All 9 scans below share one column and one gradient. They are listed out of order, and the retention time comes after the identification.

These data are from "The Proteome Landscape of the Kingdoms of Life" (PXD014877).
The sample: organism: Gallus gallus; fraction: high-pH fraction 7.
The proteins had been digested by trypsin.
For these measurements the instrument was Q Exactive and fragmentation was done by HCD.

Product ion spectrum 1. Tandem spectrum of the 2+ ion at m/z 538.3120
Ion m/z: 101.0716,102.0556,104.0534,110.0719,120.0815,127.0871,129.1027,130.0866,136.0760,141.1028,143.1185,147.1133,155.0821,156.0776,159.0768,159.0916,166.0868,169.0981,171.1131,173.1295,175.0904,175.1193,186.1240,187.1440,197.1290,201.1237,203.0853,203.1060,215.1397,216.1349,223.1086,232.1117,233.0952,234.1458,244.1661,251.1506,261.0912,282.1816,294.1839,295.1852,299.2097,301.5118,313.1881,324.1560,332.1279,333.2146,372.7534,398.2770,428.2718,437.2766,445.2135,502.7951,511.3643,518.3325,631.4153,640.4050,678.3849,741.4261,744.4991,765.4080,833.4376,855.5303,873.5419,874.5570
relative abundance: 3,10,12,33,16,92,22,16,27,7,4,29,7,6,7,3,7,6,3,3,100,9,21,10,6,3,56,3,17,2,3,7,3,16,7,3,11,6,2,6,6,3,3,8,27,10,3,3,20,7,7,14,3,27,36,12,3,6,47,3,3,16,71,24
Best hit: AMELLK[+57.0215]VSK
Match confidence: 0.90
Alternatives: nothing close
Matched peaks: 175.09 -> a2+ | 873.54 -> y7+ | 203.09 -> b2+ | 744.50 -> y6+ | 631.42 -> y5+ | 147.11 -> y1+ | 518.33 -> y4+ | 332.13 -> b3+ | 129.10 -> y1-H2O+ | 428.27 -> y7-H2O++ | 234.15 -> y2+ | 855.53 -> y7-H2O+ | 130.09 -> y1-NH3+ | 502.80 -> y8++ | 104.05 -> M immonium | 261.09 -> ME internal | 102.06 -> E immonium | 333.21 -> y3+ | 445.21 -> b4+ | 437.28 -> y7++ | 299.21 -> LK[+57.0215] internal | 398.28 -> LK[+57.0215]V internal | 372.75 -> y6++ | 233.10 -> ME-CO internal | 511.36 -> LLK[+57.0215]V internal | 216.13 -> y2-H2O+
Eluted at 80.0 min

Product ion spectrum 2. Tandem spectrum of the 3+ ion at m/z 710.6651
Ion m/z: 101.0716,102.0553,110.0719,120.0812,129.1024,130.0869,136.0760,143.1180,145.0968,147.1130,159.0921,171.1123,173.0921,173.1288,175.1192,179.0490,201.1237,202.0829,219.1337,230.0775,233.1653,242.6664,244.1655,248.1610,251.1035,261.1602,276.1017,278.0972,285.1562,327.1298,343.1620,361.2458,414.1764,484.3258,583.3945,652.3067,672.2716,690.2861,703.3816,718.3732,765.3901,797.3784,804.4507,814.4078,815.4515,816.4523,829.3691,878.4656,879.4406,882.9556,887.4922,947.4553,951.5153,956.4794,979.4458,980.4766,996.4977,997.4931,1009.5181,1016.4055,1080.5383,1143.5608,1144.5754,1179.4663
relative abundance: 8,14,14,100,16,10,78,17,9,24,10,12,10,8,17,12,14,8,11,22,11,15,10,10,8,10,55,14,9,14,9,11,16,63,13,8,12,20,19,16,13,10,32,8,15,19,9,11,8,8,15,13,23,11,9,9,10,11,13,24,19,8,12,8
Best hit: EFHFEPNDYFTNEVLTK
Match confidence: 0.99
Alternatives: nothing close
Matched peaks: 120.08 -> F immonium | 136.08 -> Y immonium | 804.45 -> y7+ | 1016.41 -> b8+ | 147.11 -> y1+ | 951.52 -> y8+ | 690.29 -> b5+ | 129.10 -> y1-H2O+ | 414.18 -> b3+ | 110.07 -> H immonium | 327.13 -> PND internal | 102.06 -> a1+ | 672.27 -> b5-H2O+ | 361.25 -> y3+ | 130.09 -> y1-NH3+ | 248.16 -> y2+ | 343.16 -> NEV internal | 1179.47 -> b9+
Eluted at 154.0 min

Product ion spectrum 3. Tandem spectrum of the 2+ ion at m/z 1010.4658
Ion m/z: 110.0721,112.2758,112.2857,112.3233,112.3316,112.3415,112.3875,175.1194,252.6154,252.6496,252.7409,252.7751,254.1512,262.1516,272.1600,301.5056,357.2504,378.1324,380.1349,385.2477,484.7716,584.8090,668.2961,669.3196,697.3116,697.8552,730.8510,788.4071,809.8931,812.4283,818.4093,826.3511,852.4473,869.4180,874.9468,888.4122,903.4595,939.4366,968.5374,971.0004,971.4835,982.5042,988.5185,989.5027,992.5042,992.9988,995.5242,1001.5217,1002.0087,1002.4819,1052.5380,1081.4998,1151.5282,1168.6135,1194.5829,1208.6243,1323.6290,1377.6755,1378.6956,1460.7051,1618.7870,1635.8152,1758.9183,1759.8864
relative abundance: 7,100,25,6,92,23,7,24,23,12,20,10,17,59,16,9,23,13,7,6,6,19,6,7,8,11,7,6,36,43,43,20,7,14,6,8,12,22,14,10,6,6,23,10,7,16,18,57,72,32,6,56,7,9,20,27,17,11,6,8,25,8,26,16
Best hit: MLNSNHELPDVSEFMTR
Match confidence: 0.99
Alternatives: nothing close
Matched peaks: 1081.50 -> y9+ | 175.12 -> y1+ | 939.44 -> b8+ | 1194.58 -> y10+ | 826.35 -> b7+ | 1323.63 -> y11+ | 869.42 -> y7+ | 697.31 -> b6+ | 888.41 -> y15++ | 1460.71 -> y12+ | 730.85 -> y12++ | 1151.53 -> b10+ | 669.32 -> b12++ | 110.07 -> H immonium
Eluted at 141.5 min

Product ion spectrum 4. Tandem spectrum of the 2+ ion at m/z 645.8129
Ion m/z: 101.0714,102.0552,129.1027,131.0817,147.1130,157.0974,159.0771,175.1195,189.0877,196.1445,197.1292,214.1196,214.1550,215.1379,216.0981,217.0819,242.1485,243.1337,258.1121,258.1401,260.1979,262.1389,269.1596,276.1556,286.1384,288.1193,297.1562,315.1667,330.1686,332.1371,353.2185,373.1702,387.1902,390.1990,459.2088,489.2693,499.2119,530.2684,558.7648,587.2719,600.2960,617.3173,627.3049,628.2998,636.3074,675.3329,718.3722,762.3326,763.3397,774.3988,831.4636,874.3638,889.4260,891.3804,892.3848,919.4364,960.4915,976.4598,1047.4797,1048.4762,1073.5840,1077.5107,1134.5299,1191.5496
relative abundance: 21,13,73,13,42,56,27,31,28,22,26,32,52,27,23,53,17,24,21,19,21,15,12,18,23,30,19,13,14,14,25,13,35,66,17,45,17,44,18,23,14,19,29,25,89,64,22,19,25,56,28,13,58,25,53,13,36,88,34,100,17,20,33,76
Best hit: VGGTSDVE[+57.0215]VNEK
Match confidence: 0.90
Alternatives: nothing close
Matched peaks: 976.46 -> y8+ | 1191.55 -> y11+ | 129.10 -> a2+ | 390.20 -> y3+ | 675.33 -> y5+ | 889.43 -> y7+ | 157.10 -> b2+ | 774.40 -> y6+ | 489.27 -> y4+ | 147.11 -> y1+ | 1134.53 -> y10+ | 214.12 -> b3+ | 189.09 -> TS internal | 159.08 -> GT internal | 587.27 -> y11-H2O++ | 216.10 -> GGT internal | 286.14 -> VE[+57.0215] internal | 1077.51 -> y9+ | 297.16 -> b4-H2O+ | 558.76 -> y10-H2O++ | 276.16 -> y2+ | 499.21 -> b6-H2O+ | 131.08 -> GT-CO internal | 102.06 -> E immonium | 315.17 -> b4+ | 373.17 -> y3-NH3+
Eluted at 42.8 min

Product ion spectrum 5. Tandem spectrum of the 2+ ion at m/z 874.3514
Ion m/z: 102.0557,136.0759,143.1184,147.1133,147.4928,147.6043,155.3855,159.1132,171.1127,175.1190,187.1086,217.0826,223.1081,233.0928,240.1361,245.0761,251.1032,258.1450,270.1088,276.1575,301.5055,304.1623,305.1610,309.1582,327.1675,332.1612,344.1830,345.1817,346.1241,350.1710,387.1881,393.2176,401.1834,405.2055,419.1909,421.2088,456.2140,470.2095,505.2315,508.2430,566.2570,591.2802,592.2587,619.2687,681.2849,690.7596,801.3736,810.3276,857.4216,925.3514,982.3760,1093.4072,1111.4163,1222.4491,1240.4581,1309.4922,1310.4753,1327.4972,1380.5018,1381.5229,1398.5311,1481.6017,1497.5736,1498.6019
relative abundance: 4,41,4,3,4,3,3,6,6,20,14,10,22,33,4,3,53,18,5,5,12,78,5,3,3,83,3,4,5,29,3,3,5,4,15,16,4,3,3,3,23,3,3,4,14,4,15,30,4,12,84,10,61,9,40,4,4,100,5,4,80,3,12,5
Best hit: YSVASEEGDEDFDER
Match confidence: 0.99
Alternatives: nothing close
Matched peaks: 1327.50 -> y11+ | 982.38 -> y8+ | 332.16 -> b3-H2O+ | 1398.53 -> y12+ | 304.16 -> y2+ | 1111.42 -> y9+ | 251.10 -> b2+ | 136.08 -> Y immonium | 1240.46 -> y10+ | 233.09 -> b2-H2O+ | 810.33 -> y6+ | 350.17 -> b3+ | 566.26 -> y4+ | 223.11 -> a2+ | 175.12 -> y1+ | 258.15 -> SVA internal | 421.21 -> b4+ | 419.19 -> y3+ | 187.11 -> SV internal | 681.28 -> y5+ | 925.35 -> y7+ | 1093.41 -> y9-H2O+ | 217.08 -> SE internal | 1222.45 -> y10-H2O+ | 171.11 -> VA internal | 159.11 -> SV-CO internal | 346.12 -> SEE internal | 1309.49 -> y11-H2O+ | 619.27 -> b6-H2O+ | 102.06 -> E immonium | 240.14 -> SVA-H2O internal | 1310.48 -> y11-NH3+ | 690.76 -> y12-H2O++ | 143.12 -> VA-CO internal | 387.19 -> VASE internal | 508.24 -> b5+ | 245.08 -> DE internal
Eluted at 72.3 min

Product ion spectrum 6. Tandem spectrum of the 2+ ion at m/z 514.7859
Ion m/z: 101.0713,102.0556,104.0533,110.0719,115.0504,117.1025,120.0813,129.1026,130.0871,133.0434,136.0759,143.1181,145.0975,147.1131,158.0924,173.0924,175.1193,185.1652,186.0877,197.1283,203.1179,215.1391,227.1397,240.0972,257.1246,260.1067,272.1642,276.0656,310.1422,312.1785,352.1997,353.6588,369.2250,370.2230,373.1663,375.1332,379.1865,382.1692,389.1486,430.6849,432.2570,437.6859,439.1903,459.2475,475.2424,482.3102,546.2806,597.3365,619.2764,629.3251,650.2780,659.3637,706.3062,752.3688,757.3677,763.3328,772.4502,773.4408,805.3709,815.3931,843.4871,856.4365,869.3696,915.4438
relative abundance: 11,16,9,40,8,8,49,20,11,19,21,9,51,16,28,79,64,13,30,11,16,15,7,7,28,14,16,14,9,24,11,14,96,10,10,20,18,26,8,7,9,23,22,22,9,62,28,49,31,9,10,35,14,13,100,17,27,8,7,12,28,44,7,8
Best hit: NAALLAYHR
Match confidence: 0.99
Alternatives: nothing close
Matched peaks: 175.12 -> y1+ | 110.07 -> H immonium | 659.36 -> y5+ | 186.09 -> b2+ | 158.09 -> a2+ | 257.12 -> b3+ | 546.28 -> y4+ | 843.49 -> y7+ | 772.45 -> y6+ | 312.18 -> y2+ | 136.08 -> Y immonium | 352.20 -> b4-H2O+ | 475.24 -> y3+ | 240.10 -> b3-NH3+
Eluted at 62.1 min

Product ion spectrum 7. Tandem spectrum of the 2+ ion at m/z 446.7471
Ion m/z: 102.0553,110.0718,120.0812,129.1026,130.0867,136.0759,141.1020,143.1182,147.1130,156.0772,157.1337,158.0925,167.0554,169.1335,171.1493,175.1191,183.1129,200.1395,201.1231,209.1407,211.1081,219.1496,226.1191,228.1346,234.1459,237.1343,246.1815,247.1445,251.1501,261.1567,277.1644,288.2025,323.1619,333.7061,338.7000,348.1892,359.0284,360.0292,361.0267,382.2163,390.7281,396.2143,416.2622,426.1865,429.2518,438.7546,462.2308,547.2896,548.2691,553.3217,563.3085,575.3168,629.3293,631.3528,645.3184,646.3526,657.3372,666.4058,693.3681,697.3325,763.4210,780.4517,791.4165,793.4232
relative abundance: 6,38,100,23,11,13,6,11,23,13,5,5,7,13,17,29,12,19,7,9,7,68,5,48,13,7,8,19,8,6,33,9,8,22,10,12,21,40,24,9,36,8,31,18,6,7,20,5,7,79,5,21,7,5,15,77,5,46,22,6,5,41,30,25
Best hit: VFAINNSK
Match confidence: 0.99
Alternatives: nothing close
Matched peaks: 120.08 -> F immonium | 646.35 -> y6+ | 219.15 -> a2+ | 793.42 -> y7+ | 129.10 -> y1-H2O+ | 147.11 -> y1+ | 575.32 -> y5+ | 462.23 -> y4+ | 247.14 -> b2+ | 234.15 -> y2+ | 348.19 -> y3+ | 130.09 -> y1-NH3+ | 629.33 -> y6-NH3+
Eluted at 57.3 min

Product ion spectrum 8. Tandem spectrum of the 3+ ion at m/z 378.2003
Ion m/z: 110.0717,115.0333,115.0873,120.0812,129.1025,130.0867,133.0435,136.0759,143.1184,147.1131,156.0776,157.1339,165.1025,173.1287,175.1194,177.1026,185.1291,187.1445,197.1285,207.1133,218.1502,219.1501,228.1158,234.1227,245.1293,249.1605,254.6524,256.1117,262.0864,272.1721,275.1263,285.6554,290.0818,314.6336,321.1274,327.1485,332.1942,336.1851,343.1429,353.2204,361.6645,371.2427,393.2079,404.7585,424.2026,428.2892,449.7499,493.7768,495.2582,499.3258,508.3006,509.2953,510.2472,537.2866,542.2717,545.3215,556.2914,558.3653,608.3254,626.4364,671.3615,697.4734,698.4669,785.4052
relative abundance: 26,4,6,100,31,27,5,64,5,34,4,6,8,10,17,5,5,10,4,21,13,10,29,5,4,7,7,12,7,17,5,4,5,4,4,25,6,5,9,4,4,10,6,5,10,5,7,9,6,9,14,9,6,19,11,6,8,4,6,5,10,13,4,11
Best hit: AYLNYHVPR
Match confidence: 0.99
Alternatives: nothing close
Matched peaks: 136.08 -> Y immonium | 110.07 -> H immonium | 207.11 -> a2+ | 175.12 -> y1+ | 272.17 -> y2+ | 508.30 -> y4+ | 785.41 -> y6+ | 371.24 -> y3+ | 671.36 -> y5+ | 449.75 -> y7++ | 254.65 -> y4++ | 393.21 -> y6++ | 336.19 -> y5++
Eluted at 73.9 min

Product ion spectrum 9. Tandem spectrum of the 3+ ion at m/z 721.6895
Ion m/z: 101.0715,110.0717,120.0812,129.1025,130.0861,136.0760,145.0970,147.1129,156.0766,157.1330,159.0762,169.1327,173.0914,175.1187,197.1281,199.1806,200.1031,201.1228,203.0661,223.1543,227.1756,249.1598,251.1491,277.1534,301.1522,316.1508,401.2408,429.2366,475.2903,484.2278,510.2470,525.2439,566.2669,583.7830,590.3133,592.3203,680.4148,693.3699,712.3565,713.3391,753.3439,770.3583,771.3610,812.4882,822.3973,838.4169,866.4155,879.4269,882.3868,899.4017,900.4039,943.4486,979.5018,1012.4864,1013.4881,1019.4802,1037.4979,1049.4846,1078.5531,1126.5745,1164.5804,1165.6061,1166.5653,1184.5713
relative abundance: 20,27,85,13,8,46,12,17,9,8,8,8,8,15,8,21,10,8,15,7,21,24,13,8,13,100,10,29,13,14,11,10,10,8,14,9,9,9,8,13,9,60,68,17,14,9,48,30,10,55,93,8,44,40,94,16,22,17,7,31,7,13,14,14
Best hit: AQFHPDGLIFGTGTMDSQIK
Match confidence: 0.99
Alternatives: nothing close
Matched peaks: 120.08 -> F immonium | 866.42 -> b8+ | 979.50 -> b9+ | 1126.57 -> b10+ | 879.43 -> y8+ | 110.07 -> H immonium | 1037.50 -> y10+ | 101.07 -> Q immonium | 147.11 -> y1+ | 1019.48 -> y10-H2O+ | 1184.57 -> y11+ | 822.40 -> y7+ | 484.23 -> b4+ | 1166.57 -> b11-NH3+ | 590.31 -> y5+ | 475.29 -> y4+ | 129.10 -> y1-H2O+ | 713.34 -> b14-NH3++ | 510.25 -> y10-H2O++ | 200.10 -> b2+ | 838.42 -> a8+ | 753.34 -> b7+ | 130.09 -> y1-NH3+ | 943.45 -> b18-H2O++ | 583.78 -> b11-NH3++
Eluted at 142.7 min